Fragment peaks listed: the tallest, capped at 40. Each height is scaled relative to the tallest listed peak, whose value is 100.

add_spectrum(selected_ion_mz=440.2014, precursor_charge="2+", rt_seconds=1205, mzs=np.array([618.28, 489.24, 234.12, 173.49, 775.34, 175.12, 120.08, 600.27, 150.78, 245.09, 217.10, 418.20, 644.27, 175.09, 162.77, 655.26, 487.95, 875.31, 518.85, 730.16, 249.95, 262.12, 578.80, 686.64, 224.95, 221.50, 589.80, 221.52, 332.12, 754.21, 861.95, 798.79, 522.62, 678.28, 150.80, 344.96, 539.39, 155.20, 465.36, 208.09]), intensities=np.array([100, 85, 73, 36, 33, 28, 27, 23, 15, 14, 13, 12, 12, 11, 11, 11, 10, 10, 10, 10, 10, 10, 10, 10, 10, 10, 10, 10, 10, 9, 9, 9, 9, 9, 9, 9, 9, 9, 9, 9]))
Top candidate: NFEAQDR
Confidence: 95%
Formula: C36H54N12O14
Monoisotopic mass: 878.3882 Da
Intensity explained: 51%
Bond coverage: 4 of 6
Source protein: Serpin domain-containing protein (CHLRE_16g679550v5, A0A2K3CV60)
Position in protein: 218-224
Order not shown by the fragments: N1-F2, Q5-D6
Peak identities:
m/z 175.12: y1
m/z 418.20: y3
m/z 489.24: y4
m/z 618.28: y5
m/z 262.12: b2
m/z 600.27: y5-H2O
m/z 245.09: b2-NH3
m/z 234.12: a2
m/z 120.08: F immonium

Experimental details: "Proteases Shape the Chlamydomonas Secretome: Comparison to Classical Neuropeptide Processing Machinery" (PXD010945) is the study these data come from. The sample was obtained from Chlamydomonas reinhardtii. The sample: material: soluble secretome of mating gametes; extract: SDS-PAGE gel slice, tryptic digest. The digestion used trypsin. The peptides were measured on Orbitrap Fusion.